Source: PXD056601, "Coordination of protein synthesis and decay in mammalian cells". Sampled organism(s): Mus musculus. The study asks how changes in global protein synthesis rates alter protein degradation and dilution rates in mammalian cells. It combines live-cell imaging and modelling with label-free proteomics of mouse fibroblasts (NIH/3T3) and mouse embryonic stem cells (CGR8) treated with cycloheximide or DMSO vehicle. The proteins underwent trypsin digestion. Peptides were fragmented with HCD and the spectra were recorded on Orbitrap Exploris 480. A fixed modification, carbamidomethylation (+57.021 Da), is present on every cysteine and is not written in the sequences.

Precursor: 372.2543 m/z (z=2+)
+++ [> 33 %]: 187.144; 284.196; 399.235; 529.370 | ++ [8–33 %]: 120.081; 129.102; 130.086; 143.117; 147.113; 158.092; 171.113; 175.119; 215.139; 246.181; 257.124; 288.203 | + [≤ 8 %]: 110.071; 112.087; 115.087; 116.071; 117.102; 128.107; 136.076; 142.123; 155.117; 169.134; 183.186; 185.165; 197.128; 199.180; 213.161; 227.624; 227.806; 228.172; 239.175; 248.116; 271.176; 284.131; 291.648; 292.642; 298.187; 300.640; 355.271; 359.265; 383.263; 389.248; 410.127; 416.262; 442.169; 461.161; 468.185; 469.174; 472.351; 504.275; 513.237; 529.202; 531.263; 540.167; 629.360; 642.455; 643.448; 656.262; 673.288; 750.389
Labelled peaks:
m/z 129.102: y1-18
m/z 130.086: y1-17
m/z 147.113: y1
m/z 187.144: a2
m/z 197.128: b2-18
m/z 215.139: b2
m/z 228.172: y2-18
m/z 246.181: y2
m/z 284.196: internal LGL
m/z 359.265: y3
m/z 383.263: internal GLLV
m/z 472.351: y4
m/z 529.370: y5
m/z 642.455: y6
Rank 1: TLGLLVK
How sure: confident
Runners-up: none close
Mods: none; Monoisotopic mass: 742.4953 Da; Explained intensity: 49%; Cleavages seen: 6 of 6; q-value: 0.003; Source protein: Partitioning defective 3 homolog (Pard3, Q99NH2); Species: Mus musculus; Residues whose order the peaks leave open: none